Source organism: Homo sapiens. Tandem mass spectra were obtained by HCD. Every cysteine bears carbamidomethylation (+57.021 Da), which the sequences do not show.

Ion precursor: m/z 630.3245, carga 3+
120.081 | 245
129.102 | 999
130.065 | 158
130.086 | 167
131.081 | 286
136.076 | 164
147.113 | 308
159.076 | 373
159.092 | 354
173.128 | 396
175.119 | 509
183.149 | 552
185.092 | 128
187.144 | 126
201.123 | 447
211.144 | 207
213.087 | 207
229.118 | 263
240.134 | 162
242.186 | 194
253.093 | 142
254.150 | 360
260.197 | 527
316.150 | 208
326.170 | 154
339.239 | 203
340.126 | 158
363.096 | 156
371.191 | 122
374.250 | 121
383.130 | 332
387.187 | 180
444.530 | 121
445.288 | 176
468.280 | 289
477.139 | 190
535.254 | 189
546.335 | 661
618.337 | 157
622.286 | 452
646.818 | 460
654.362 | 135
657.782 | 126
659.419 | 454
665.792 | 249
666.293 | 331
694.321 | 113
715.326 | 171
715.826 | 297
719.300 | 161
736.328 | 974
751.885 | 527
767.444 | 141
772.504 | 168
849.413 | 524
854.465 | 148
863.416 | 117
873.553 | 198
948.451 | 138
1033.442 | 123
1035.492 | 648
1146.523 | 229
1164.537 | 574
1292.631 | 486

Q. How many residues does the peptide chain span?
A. A total of 16 residues.

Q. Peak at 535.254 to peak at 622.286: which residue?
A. The observed gap, 87.032, agrees with the residue mass of serine (S), 87.032.

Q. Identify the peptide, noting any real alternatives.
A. ASLDPIKEWLNSCDLK
Certainty: very strong

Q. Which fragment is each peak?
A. y1 at 147.11 | y2 at 260.20 | y4 at 535.25 | y5 at 622.29 | y6 at 736.33 | y7 at 849.41 | y8 at 1035.49 | y9 at 1164.54 | y10 at 1292.63 | y10^2+ at 646.82 | y12^2+ at 751.89 | b2 at 159.08 | b4 at 387.19 | b8 at 854.47 | y1-H2O at 129.10 | y1-NH3 at 130.09 | y2-H2O at 242.19 | y6-NH3 at 719.30 | y9-H2O at 1146.52 | b3-H2O at 254.15 | b15-NH3^2+ at 863.42 | a2 at 131.08 | internal SL-CO at 173.13 | internal PI-CO at 183.15 | internal DP-CO at 185.09 | internal SL at 201.12 | internal PI at 211.14 | internal DP at 213.09 | internal LD at 229.12 | internal SLD at 316.15 | internal LDP at 326.17 | internal PIK at 339.24 | internal SCD at 363.10 | internal PIKE at 468.28 | internal NSCD at 477.14 | internal PIKEW at 654.36 | internal PIKEWL at 767.44 | Imm-W at 159.09

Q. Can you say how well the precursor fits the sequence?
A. The expected m/z is 630.3206, making the error +6.1 ppm.

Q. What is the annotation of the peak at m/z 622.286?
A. At m/z 622.286 the ion is y5, which denotes the last 5 residues (SCDLK), charge 1+.

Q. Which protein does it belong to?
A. FACT complex subunit SPT16 (SUPT16H, Q9Y5B9), residues 877 to 892.